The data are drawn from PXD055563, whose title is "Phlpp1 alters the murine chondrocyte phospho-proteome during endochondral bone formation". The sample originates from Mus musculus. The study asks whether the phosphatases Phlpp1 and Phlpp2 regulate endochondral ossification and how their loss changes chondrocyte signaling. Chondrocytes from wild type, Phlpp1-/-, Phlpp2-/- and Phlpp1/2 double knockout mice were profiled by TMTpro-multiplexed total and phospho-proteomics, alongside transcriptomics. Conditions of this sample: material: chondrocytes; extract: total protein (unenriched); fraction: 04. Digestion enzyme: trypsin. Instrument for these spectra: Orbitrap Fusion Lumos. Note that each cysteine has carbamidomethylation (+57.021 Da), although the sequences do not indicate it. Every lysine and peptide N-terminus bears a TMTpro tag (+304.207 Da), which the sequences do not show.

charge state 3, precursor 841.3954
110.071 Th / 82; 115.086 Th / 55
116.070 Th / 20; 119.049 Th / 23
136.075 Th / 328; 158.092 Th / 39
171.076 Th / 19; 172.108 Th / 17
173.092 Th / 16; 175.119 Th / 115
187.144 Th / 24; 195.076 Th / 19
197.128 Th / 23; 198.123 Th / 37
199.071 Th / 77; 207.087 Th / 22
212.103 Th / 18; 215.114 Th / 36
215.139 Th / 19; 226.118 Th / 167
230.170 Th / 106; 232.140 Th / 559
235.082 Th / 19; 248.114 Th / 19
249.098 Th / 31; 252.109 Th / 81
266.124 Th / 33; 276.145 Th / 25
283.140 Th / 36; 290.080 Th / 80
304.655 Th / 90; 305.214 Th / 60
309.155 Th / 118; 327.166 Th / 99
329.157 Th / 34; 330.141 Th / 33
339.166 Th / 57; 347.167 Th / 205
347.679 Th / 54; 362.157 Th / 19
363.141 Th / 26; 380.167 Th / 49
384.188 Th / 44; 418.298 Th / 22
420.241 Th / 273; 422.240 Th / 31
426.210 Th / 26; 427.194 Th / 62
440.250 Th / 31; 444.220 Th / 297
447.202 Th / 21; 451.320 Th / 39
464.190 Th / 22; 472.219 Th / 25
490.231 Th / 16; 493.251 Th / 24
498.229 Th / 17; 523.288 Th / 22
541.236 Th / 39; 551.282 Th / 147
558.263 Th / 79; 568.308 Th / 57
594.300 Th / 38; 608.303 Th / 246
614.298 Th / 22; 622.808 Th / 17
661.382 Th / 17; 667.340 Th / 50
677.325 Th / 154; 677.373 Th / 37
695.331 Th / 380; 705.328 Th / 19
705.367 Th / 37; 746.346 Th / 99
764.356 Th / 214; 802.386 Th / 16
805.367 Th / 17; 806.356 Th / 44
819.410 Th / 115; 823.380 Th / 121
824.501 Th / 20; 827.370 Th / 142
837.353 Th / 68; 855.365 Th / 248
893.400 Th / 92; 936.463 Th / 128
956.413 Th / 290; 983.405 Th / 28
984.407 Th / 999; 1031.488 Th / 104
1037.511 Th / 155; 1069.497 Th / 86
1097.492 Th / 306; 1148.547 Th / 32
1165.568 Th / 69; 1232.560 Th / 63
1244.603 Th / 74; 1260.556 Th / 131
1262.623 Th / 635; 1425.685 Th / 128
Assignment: DMGSCEIYPQTIQHNPN[Deamidated]GR
Posterior probability: 0.99
Molecular formula: C99[13C]7H165N29[15N]2O36S2; Monoisotopic mass: 2521.1650 Da; Cleavages seen: 17 of 18; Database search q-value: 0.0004; Source protein: Coatomer subunit beta' (Copb2, O55029); Species: Mus musculus
Annotation: Imm-H = 110.071 | Imm-Y = 136.075 | y1-NH3 = 158.092 | y1 = 175.119 | int. TI-CO = 187.144 | int. TI-H2O = 197.128 | int. PQ-CO = 198.123 | int. NP = 212.103 | y2-NH3 = 215.114 | int. TI = 215.139 | int. PQ = 226.118 | y2 = 232.140 | int. HN = 252.109 | int. QH = 266.124 | int. CE = 290.080 | cleaved tag = 305.214 | int. PQT-H2O = 309.155 | int. PQT = 327.166 | y3-H2O = 329.157 | y3-NH3 = 330.141 | y3 = 347.167 | int. QHN = 380.167 | b1 = 420.241 | y4-H2O = 426.210 | y4-NH3 = 427.194 | int. PQTI = 440.250 | y4 = 444.220 | int. HNPN[Deamidated] = 464.190 | int. YPQT = 490.231 | int. IQHN = 493.251 | a2 = 523.288 | y5-NH3 = 541.236 | b2 = 551.282 | y5 = 558.263 | int. PQTIQ = 568.308 | b3 = 608.303 | y11-H2O 2+ = 622.808 | a4 = 667.340 | b4-H2O = 677.325 | b4 = 695.331 | int. PQTIQH = 705.367 | y7-NH3 = 806.356 | y7 = 823.380 | a5 = 827.370 | b5-H2O = 837.353 | b5 = 855.365 | y8 = 936.463 | a6 = 956.413 | b6 = 984.407 | y9 = 1037.511 | a7 = 1069.497 | b7 = 1097.492 | y10-NH3 = 1148.547 | y10 = 1165.568 | a8 = 1232.560 | y11-H2O = 1244.603 | b8 = 1260.556 | y11 = 1262.623 | y12 = 1425.685